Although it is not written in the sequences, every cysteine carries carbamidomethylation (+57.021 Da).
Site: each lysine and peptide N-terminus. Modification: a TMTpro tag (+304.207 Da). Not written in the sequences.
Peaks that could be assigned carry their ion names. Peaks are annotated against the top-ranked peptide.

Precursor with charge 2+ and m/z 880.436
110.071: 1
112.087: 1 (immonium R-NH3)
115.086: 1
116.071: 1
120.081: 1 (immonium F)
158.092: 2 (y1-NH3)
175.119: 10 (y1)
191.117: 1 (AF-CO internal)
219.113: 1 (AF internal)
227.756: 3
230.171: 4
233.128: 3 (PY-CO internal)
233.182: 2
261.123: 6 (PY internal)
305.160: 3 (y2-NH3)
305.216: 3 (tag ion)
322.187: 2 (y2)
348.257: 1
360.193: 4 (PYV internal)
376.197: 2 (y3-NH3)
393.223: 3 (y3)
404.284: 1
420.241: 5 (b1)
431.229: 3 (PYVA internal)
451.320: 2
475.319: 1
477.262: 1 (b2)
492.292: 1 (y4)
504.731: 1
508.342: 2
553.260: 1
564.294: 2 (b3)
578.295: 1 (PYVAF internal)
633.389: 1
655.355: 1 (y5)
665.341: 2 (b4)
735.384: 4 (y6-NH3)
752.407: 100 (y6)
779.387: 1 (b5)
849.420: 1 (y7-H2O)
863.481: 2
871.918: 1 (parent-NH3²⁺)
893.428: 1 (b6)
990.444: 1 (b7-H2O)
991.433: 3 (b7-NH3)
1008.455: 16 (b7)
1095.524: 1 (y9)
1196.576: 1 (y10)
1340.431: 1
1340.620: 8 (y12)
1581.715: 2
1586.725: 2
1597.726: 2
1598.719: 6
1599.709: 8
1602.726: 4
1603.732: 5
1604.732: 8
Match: DGSTNNDPYVAFR
Estimated probability: 99%
Lower-ranked matches: n/a
Modified residues: only the fixed ones | Elemental formula: C70[13C]7H115N19[15N]2O26 | Bond coverage: 12 of 12 | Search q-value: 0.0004 | Source protein: Enhancer of polycomb homolog 2 (EPC2, Q52LR7) | Position in protein: 200-212 | Neutral mass: 1758.857 Da

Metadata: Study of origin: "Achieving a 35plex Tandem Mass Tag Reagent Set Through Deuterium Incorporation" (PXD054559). The material is from Homo sapiens. Conditions of this sample: material: cells. Digested with trypsin. Method used for fragmentation: HCD.